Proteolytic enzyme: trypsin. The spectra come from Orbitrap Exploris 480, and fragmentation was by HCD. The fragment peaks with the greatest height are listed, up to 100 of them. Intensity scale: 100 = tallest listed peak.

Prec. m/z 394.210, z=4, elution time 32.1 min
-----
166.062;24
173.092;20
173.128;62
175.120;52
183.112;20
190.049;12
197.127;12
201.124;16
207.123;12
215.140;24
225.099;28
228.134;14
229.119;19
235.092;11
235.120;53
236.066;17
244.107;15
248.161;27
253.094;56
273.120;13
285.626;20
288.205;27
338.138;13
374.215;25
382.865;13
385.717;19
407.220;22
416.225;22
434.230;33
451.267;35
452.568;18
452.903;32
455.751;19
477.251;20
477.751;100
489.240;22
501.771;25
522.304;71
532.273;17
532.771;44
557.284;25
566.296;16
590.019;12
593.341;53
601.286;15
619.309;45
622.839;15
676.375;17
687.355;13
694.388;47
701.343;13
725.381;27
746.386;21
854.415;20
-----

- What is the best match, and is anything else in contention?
    SLELEKQKEDAQR	confident, 99%

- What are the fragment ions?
  a2+ (173.13); y1+ (175.12); b2-H2O+ (183.11); b2+ (201.12); y3+ (374.22); y4+ (489.24); y8++ (501.77); y9-H2O++ (557.28); y9++ (566.30); y10++ (622.84); y11++ (687.36); y6+ (746.39)
Apparently also in the isolation window: DHPHTAAYLR (3+), giving b2+ (253.09); y2+ (288.21); y3+ (451.27); y4+ (522.30); y5+ (593.34); y6+ (694.39)